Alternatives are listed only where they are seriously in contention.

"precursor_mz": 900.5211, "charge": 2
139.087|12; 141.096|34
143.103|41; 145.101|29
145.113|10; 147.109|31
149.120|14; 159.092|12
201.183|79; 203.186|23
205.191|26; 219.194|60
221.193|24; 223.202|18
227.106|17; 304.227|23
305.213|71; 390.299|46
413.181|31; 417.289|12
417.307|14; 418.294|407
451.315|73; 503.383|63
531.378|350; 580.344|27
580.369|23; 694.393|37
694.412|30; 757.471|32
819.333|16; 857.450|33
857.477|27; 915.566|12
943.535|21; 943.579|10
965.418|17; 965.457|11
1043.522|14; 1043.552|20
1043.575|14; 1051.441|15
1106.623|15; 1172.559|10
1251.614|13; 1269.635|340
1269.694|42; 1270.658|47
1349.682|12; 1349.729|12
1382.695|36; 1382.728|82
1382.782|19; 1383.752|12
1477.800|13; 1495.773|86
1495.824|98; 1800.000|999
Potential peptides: {"(itraq8)-LLPEWYNEK(itraq8)": "99%"}
Monoisotopic mass: 1799.0079 Da
Precursor error: +11.0 ppm
Explained intensity: 45%
Bonds covered: 7 of 8
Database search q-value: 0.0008
Neutral mass: 1799.028 Da
Fragment ions: W immonium 159.092; cleaved tag 305.213; a1 390.299; int(PEW) 413.181; b1 418.294; y1 451.315; a2 503.383; b2 531.378; y2 580.369; y3 694.412; b4 757.471; int(PEWYNE) 819.333; y4 857.477; y5 1043.552; b6 1106.623; y7-18 1251.614; y7 1269.635; b8 1349.682; y8 1382.728

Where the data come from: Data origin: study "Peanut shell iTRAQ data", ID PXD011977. Taxon: Arachis hypogaea. Sample details: run type: fraction series; material: shell; extract: high-pH reversed-phase peptide fraction; itraq channels: mixed treatment conditions. For digestion, trypsin was used. Acquisition instrument: TripleTOF 5600.